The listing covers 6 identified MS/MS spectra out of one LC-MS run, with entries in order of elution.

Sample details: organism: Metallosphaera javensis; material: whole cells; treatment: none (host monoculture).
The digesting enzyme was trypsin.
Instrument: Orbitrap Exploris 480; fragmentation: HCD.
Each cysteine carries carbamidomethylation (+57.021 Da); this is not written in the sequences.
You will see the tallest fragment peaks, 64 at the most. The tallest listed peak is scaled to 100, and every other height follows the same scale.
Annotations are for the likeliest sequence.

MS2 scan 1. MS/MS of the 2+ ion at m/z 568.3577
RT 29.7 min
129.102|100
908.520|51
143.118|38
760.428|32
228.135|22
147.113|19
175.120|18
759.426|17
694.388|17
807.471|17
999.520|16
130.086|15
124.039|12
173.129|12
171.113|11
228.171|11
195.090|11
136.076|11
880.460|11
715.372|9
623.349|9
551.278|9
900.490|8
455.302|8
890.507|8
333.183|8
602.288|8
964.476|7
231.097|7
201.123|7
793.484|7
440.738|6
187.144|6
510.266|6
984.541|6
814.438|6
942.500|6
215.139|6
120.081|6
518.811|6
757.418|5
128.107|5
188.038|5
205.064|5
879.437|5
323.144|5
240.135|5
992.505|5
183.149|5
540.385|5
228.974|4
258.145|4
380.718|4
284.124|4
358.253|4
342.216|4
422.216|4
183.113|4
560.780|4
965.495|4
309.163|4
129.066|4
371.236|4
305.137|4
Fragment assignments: {"147.113": "y1", "793.484": "y7", "215.139": "b2", "129.102": "y1-H2O", "130.086": "y1-NH3", "187.144": "a2", "136.076": "Imm-Y"}
Match: ITKALIVSYK - fairly confident
Calculated monoisotopic mass: 1134.7012 Da
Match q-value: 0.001
Residues the ladder does not order: I1-T2, A4-Y9

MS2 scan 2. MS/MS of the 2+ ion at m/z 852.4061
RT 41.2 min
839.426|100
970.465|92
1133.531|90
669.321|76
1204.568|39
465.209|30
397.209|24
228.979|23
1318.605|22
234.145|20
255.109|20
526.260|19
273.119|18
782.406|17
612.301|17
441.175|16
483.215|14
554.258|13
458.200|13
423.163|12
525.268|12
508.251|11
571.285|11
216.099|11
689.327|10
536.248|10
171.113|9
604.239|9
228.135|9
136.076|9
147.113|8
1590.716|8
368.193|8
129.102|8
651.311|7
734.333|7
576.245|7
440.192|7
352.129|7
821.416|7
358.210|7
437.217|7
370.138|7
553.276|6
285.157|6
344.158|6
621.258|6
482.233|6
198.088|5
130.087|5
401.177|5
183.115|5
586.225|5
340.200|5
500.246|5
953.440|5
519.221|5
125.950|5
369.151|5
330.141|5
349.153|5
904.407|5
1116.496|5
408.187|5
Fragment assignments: {"147.113": "y1", "234.145": "y2", "397.209": "y3", "525.268": "y4", "612.301": "y5", "669.321": "y6", "782.406": "y7", "839.426": "y8", "970.465": "y9", "1133.531": "y10", "1204.568": "y11", "1318.605": "y12", "1590.716": "y16", "171.113": "b2", "228.135": "b3", "285.157": "b4", "500.246": "b6", "571.285": "b7", "129.102": "y1-H2O", "130.087": "y1-NH3", "651.311": "y6-H2O", "821.416": "y8-H2O", "953.440": "y9-NH3", "1116.496": "y10-NH3", "368.193": "b5-H2O", "482.233": "b6-H2O", "483.215": "b6-NH3", "553.276": "b7-H2O", "554.258": "b7-NH3", "904.407": "b10-H2O", "198.088": "int(TN-H2O)", "216.099": "int(TN)", "255.109": "int(GTN-H2O)", "273.119": "int(GTN)", "330.141": "int(GGTN)", "344.158": "int(GTNA)", "349.153": "int(NAY)", "136.076": "Imm-Y"}
Match: IGGGTNAYMGIGSQYSK - confident
Calculated monoisotopic mass: 1702.7985 Da
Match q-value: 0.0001
Residues the ladder does not order: none

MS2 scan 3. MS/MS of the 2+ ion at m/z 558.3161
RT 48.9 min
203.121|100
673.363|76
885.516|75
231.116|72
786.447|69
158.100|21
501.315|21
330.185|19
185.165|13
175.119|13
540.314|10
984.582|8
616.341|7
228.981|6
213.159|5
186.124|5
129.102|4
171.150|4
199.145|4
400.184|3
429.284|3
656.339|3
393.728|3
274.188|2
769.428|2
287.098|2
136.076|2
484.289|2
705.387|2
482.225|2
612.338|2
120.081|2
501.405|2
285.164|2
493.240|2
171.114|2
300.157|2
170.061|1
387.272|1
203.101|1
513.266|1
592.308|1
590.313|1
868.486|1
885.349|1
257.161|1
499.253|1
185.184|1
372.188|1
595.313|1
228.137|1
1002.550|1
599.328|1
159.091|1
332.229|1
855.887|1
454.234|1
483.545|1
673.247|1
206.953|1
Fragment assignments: {"175.119": "y1", "274.188": "y2", "387.272": "y3", "501.315": "y4", "616.341": "y5", "673.363": "y6", "786.447": "y7", "393.728": "y7²⁺", "885.516": "y8", "984.582": "y9", "231.116": "b2", "330.185": "b3", "257.161": "y2-NH3", "484.289": "y4-NH3", "656.339": "y6-NH3", "769.428": "y7-NH3", "868.486": "y8-NH3", "203.121": "a2", "171.114": "int(LG)", "171.150": "int(VV-CO)", "185.165": "int(VL-CO)", "199.145": "int(VV)", "213.159": "int(VL)", "287.098": "int(GDN)", "400.184": "int(LGDN)"}
Match: MVVLGDNLVR - confident
Calculated monoisotopic mass: 1114.6169 Da
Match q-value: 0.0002
Residues the ladder does not order: none

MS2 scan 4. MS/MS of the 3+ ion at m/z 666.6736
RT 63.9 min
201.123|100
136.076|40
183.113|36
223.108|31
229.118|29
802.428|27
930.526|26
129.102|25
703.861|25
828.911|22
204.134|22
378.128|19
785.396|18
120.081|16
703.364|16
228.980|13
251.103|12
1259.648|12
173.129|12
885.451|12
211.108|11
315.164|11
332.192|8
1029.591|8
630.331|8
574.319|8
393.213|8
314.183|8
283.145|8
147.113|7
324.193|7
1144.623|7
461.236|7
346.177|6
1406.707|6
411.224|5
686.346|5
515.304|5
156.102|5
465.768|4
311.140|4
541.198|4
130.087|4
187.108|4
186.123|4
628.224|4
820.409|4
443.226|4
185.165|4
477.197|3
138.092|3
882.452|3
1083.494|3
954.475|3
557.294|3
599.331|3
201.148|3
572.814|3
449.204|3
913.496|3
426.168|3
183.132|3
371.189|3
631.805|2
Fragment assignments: {"147.113": "y1", "204.134": "y2", "332.192": "y3", "461.236": "y4", "574.319": "y5", "703.364": "y6", "802.428": "y7", "930.526": "y8", "465.768": "y8²⁺", "1029.591": "y9", "515.304": "y9²⁺", "1144.623": "y10", "572.814": "y10²⁺", "1259.648": "y11", "630.331": "y11²⁺", "1406.707": "y12", "703.861": "y12²⁺", "785.396": "y13²⁺", "828.911": "y14²⁺", "885.451": "y15²⁺", "229.118": "b2", "129.102": "y1-H2O", "130.087": "y1-NH3", "186.123": "y2-H2O", "187.108": "y2-NH3", "314.183": "y3-H2O", "315.164": "y3-NH3", "443.226": "y4-H2O", "557.294": "y5-NH3", "913.496": "y8-NH3", "211.108": "b2-H2O", "324.193": "b3-H2O", "411.224": "b4-H2O", "201.123": "a2", "223.108": "int(SY-CO)", "251.103": "int(SY)", "283.145": "int(YF-CO)", "311.140": "int(YF)", "378.128": "int(FDD)", "426.168": "int(YFD)", "477.197": "int(FDDV)", "120.081": "Imm-F", "136.076": "Imm-Y"}
Match: EVLSYFDDVKVELEQGK - confident
Calculated monoisotopic mass: 1996.9993 Da
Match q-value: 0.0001
Residues the ladder does not order: E1-V2

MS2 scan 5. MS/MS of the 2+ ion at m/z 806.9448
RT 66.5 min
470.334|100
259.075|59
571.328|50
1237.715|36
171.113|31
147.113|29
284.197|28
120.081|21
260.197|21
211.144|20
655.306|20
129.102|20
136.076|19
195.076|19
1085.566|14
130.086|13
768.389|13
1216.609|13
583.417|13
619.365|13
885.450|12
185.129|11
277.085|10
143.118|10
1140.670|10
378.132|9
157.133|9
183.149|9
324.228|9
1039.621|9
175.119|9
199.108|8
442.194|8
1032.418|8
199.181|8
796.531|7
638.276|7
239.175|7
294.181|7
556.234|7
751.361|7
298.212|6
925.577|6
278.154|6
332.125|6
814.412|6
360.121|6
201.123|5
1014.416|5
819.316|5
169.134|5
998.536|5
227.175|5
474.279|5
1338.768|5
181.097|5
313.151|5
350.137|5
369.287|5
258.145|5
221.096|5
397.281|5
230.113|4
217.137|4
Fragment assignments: {"147.113": "y1", "278.154": "y2", "474.279": "y4", "571.328": "y5", "814.412": "y7", "885.450": "y8", "998.536": "y9", "1085.566": "y10", "1216.609": "y11", "171.113": "b2", "284.197": "b3", "397.281": "b4", "129.102": "y1-H2O", "130.086": "y1-NH3", "143.118": "a2", "369.287": "a4", "294.181": "int(PPV)", "298.212": "int(ALI)"}
Match: VALIMSLANEPPVMK - confident
Calculated monoisotopic mass: 1611.8728 Da
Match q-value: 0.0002
Residues the ladder does not order: V1-A2, N9-E10, P12-V13

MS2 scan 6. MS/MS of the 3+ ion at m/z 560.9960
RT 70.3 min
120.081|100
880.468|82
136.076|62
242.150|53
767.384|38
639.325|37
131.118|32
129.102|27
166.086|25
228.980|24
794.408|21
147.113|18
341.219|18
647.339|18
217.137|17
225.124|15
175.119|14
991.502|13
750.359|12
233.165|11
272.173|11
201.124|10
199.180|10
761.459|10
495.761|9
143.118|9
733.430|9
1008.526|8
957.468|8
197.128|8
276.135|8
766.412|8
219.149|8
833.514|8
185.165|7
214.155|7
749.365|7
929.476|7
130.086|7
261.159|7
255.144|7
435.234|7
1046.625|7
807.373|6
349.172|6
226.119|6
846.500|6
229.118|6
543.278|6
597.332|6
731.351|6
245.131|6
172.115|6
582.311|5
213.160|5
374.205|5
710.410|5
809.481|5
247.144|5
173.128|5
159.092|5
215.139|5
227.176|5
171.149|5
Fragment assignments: {"147.113": "y1", "341.219": "y3", "733.430": "y6", "1046.625": "y9", "276.135": "b3", "129.102": "y1-H2O", "130.086": "y1-NH3", "710.410": "b13-H2O²⁺", "120.081": "Imm-F", "136.076": "Imm-Y"}
Match: AGFVFLSLITYKPPK - fairly confident
Calculated monoisotopic mass: 1679.9651 Da
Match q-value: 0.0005
Residues the ladder does not order: A1-F3, V4-L6, S7-I9, T10-K12